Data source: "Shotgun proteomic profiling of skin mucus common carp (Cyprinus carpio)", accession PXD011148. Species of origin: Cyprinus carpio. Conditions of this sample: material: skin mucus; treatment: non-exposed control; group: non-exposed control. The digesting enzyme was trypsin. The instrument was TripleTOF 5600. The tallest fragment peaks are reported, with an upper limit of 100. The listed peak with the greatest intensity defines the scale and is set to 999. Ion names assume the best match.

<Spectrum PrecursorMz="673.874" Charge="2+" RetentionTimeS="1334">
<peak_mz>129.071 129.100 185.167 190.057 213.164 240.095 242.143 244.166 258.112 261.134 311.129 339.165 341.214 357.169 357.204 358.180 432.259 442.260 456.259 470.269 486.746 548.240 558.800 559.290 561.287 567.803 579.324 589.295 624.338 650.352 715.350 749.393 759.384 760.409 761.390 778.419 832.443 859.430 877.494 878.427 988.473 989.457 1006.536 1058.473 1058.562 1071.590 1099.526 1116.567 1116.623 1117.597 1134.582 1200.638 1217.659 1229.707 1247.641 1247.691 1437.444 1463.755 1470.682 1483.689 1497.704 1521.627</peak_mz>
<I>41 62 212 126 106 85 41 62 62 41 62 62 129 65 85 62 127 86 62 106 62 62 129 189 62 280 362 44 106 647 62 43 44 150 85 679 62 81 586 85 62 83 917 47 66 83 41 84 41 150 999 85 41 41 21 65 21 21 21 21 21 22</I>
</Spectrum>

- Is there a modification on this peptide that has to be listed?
  None to report.

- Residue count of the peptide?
  11 residues in total.

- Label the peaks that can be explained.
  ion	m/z
y3	432.259
y4	579.324
y5	650.352
y6	778.419
y7	877.494
y8	1006.536
y9	1134.582
y9++	567.803
y10	1247.691
y10++	624.338
b3	341.214
b4	470.269
b9	1071.590
b10	1200.638
y6-H2O	760.409
y6-NH3	761.390
y9-H2O	1116.567
y9-H2O++	558.800
y9-NH3++	559.290
a2	185.167

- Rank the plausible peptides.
  VIQEVQAFREK
Match probability: 99%
Could also be: none in contention

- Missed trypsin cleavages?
  The count is 1, after R9.